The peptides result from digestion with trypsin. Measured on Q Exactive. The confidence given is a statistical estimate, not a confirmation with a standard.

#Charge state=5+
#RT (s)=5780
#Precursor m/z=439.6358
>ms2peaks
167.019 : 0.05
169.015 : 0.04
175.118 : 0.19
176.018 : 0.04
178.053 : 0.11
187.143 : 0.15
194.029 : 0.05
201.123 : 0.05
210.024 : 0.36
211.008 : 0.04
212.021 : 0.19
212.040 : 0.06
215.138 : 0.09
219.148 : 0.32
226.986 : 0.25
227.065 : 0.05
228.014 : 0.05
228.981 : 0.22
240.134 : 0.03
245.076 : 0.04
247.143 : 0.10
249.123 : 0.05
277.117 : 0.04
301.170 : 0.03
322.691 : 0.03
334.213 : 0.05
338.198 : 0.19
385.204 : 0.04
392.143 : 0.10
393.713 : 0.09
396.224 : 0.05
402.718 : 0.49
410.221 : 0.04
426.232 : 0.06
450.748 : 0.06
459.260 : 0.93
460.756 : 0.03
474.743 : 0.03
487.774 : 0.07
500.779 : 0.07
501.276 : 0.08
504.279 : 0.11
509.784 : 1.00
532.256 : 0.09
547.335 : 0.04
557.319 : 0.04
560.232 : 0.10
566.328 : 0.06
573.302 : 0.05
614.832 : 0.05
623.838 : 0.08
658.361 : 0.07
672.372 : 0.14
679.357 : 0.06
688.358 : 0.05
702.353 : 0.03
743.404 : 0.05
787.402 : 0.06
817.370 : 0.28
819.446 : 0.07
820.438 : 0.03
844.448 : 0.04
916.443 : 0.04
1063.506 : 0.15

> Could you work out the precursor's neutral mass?
Computed: 2193.143 Da. Method: (m/z − 1.00728) × 5.

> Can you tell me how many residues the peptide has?
It contains 18 residues.

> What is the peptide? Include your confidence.
FVKEPAFEDITLESERKR - firm

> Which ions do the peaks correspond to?
175.118: y1+; 187.143: int(IT-CO); 215.138: int(IT); 219.148: a2+; 227.065: int(ED-H2O); 245.076: int(ED); 247.143: b2+; 249.123: int(FE-CO); 277.117: int(FE); 301.170: b5++; 338.198: y5++; 392.143: int(FED); 393.713: y6-H2O++; 402.718: y6++; 410.221: b7++; 426.232: int(KEPA); 450.748: y7-NH3++; 459.260: y7++; 474.743: b8++; 500.779: y8-H2O++; 501.276: y8-NH3++; 504.279: b4+; 509.784: y8++; 532.256: b9++; 557.319: y9-H2O++; 560.232: int(PAFED); 566.328: y9++; 614.832: y10-H2O++; 623.838: y10++; 658.361: y5-NH3+; 672.372: b6+; 679.357: y11-H2O++; 688.358: y11++; 787.402: y6-NH3+; 1063.506: b9+

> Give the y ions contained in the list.
y1, y5, y6, y7, y8, y9, y10 and y11.